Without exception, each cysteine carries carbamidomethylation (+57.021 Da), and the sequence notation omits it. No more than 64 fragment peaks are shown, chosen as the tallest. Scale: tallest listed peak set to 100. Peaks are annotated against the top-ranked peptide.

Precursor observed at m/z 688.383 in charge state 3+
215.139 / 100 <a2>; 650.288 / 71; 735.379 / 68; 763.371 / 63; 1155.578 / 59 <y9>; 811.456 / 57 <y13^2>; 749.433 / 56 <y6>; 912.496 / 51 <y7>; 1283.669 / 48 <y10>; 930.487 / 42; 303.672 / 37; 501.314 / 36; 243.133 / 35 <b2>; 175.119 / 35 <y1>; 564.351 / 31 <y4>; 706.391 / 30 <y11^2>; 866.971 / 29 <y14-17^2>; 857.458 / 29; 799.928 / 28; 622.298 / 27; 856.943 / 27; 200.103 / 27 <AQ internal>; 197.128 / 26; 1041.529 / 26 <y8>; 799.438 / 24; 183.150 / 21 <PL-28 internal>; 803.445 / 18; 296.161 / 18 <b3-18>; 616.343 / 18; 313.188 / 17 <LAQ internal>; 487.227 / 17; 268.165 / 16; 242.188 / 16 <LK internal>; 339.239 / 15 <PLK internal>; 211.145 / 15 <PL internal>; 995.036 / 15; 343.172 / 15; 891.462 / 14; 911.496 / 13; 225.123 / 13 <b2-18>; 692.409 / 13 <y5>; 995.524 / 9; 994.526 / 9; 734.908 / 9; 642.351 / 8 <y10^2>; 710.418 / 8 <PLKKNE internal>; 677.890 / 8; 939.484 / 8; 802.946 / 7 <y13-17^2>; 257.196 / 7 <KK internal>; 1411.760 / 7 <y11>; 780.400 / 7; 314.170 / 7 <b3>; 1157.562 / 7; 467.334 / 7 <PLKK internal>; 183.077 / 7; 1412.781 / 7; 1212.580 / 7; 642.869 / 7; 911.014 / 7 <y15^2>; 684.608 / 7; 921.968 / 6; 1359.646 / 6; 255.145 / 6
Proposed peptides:
  ELAQPLKKNEYGQYLLR, confident
Modified residues: none
Calculated monoisotopic mass: 2062.1211 Da
Protein match: Glucose-1-phosphate thymidylyltransferase (rmlA, P95778)
Residues: 268-284

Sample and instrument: Organism of origin: Streptococcus mutans serotype C. Recorded for this sample: material: cytoplasmic membrane; medium: Terleckyj defined medium; genotype: wild type. The sample was digested using trypsin. Spectrometer: Q Exactive HF.